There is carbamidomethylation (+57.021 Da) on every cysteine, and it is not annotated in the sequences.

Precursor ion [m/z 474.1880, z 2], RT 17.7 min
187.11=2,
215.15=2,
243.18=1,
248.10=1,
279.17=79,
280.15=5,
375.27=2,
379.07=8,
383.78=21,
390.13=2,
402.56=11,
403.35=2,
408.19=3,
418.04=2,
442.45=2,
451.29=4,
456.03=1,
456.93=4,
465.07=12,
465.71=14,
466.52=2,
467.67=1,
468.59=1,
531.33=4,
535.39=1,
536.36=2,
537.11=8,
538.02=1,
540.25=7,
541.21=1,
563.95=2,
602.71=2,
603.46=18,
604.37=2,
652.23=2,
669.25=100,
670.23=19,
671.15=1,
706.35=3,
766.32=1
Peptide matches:
1) NHCQEPY, high
Chemical formula: C39H54N12O14S | Precursor error: +1.2 ppm | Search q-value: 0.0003 | Protein: Complement C1r subcomponent-like protein (C1RL, Q9NZP8) | Position in protein: 193-199 | Organism: Homo sapiens | Neutral mass: 946.361 Da
Assignments: y2 +PY 279.17 | y3 +E 408.19 | b4 540.25 | b5 +E 669.25 | b6(2+) +P 383.78 | precursor-18(2+) 465.07 | b4 isotope 541.21 | b5 isotope 670.23

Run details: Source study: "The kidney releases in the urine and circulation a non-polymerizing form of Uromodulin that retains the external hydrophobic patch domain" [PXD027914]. The sample was sourced from Homo sapiens. Conditions of this sample: method: Orbitrap Fusion Lumos, chymotrypsin digest, CID. Protease used: chymotrypsin. Fragmentation mode: CID. Low-resolution MS/MS; allow 0.5 m/z on fragment masses.